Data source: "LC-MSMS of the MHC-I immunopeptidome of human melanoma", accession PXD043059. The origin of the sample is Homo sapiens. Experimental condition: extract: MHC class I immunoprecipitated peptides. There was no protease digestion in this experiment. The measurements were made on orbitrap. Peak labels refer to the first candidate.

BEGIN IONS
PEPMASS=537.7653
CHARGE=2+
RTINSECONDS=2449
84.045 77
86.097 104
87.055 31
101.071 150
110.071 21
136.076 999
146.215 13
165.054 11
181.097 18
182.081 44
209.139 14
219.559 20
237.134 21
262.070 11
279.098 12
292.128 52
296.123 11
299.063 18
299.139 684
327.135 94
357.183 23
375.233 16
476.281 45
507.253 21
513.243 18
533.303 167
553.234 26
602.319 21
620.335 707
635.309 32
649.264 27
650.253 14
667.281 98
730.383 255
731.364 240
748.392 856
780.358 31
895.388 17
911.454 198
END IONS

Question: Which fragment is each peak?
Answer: {"136.076": "immonium Y", "748.392": "y7", "620.335": "y6", "299.139": "a2", "730.383": "y7-H2O", "731.364": "y7-NH3", "911.454": "y8", "533.303": "y5", "101.071": "immonium Q", "86.097": "immonium L/I", "327.135": "b2", "84.045": "immonium Q-NH3", "292.128": "int(YQ)", "476.281": "y4", "602.319": "y6-H2O", "375.233": "y3"}

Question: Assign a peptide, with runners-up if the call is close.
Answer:
1. YYQSGTRSL (confidence 0.99)